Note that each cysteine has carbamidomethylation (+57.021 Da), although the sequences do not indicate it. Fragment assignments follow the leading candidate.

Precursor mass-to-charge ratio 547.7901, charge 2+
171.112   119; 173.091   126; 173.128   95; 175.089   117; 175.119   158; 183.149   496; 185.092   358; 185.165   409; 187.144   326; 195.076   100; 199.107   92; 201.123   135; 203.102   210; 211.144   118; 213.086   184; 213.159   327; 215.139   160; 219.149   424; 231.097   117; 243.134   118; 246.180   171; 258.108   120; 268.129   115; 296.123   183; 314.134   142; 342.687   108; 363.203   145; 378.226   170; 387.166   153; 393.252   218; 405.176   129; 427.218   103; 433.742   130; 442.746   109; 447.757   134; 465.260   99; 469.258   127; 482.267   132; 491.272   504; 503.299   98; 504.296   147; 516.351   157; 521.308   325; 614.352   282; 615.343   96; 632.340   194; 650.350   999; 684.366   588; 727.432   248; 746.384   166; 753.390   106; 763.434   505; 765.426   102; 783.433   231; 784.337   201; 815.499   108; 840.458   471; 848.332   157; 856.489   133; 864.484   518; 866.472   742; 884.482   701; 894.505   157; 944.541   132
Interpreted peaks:
ion	m/z
a2	203.102
b2-H2O	213.086
b2	231.097
y2	246.180
b3-H2O	314.134
internal EQF-H2O	387.166
y3	393.252
internal EQF	405.176
b4-H2O	427.218
y4-H2O	503.299
y4	521.308
y5-H2O	632.340
y5	650.350
y6	763.434
y7	864.484
Possible peptides:
1. ETTLEQFVK [99%]
Theoretical neutral mass: 1093.5655 Da | Mass error: +0.1 ppm | Explained intensity: 28% | Bonds covered: 6 of 8 | Observed mass: 1093.566 Da | Residues whose order the peaks leave open: E1-T2, V8-K9

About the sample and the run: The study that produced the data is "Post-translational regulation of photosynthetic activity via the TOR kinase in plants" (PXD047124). The sample under study is from Nicotiana benthamiana. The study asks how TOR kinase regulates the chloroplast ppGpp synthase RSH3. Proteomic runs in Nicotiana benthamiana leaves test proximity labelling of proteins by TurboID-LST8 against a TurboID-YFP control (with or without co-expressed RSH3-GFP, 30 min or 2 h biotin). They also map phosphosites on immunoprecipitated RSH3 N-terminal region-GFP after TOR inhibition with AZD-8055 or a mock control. Experimental condition: material: leaf. Proteolytic enzyme: trypsin. Instrument used: Q Exactive. Fragmentation used: HCD.